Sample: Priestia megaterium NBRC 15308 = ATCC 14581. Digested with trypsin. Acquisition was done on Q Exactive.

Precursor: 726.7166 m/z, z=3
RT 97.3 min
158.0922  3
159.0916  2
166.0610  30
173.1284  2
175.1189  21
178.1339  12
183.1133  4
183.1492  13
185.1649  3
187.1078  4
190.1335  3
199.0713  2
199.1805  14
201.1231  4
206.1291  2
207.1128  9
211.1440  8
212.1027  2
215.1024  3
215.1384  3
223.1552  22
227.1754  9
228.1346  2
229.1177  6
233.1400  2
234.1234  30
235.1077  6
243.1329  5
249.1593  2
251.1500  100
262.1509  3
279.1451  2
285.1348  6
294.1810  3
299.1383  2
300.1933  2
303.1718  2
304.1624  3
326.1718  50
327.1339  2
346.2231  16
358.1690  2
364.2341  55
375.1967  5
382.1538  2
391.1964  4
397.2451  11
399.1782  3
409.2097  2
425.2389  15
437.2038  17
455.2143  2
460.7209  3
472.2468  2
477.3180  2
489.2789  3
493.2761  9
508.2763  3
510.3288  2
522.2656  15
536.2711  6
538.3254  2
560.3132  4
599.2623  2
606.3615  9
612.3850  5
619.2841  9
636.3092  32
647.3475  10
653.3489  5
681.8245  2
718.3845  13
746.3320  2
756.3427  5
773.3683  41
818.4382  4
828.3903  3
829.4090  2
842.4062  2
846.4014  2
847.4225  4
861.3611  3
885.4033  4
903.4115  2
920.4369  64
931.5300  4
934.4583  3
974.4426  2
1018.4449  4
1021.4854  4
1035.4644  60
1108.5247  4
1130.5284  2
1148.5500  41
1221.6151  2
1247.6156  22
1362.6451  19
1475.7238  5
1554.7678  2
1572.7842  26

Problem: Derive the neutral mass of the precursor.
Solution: It is 2177.128 Da, since (m/z − 1.00728) × 3 gives that value.

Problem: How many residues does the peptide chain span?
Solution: Number of residues: 18.

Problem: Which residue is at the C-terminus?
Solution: R, that is, arginine.

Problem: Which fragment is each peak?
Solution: y1-NH3 (158.0922), y1 (175.1189), PL-CO internal (183.1492), DV-CO internal (187.1078), LI-CO internal (199.1805), LD-CO internal (201.1231), PL internal (211.1440), DV internal (215.1024), IE-CO internal (215.1384), a2 (223.1552), LI internal (227.1754), LD internal (229.1177), b2-H2O (233.1400), IE internal (243.1329), b2 (251.1500), FH internal (285.1348), y2 (304.1624), PLD internal (326.1718), b3-H2O (346.2231), y3-NH3 (358.1690), b3 (364.2341), y3 (375.1967), FHN internal (399.1782), PLDV internal (425.2389), EPLD internal (455.2143), y7^2+ (460.7209), b4 (477.3180), HLIE internal (493.2761), y4 (522.2656), PLDVI internal (538.3254), b5 (606.3615), y5-NH3 (619.2841), y5 (636.3092), PLDVID internal (653.3489), y11^2+ (681.8245), y6-NH3 (756.3427), y6 (773.3683), y14-H2O^2+ (842.4062), y7-NH3 (903.4115), y7 (920.4369), b8 (931.5300), y8-NH3 (1018.4449), y8 (1035.4644), y9-H2O (1130.5284), y9 (1148.5500), y10 (1247.6156), y11 (1362.6451), y12 (1475.7238), y13-H2O (1554.7678), y13 (1572.7842)

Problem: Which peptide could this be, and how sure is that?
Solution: {"IHLIEPLDVIDFHNFAER": "99%"}
Likely interfering peptide: YALATYYLLSSSEASANLSR [z=3] - b2 (235.1077), y2 (262.1509), y4 (489.2789), y5 (560.3132), y6 (647.3475), y7 (718.3845), b7 (846.4014), y8 (847.4225), y9 (934.4583), y10 (1021.4854), y11 (1108.5247)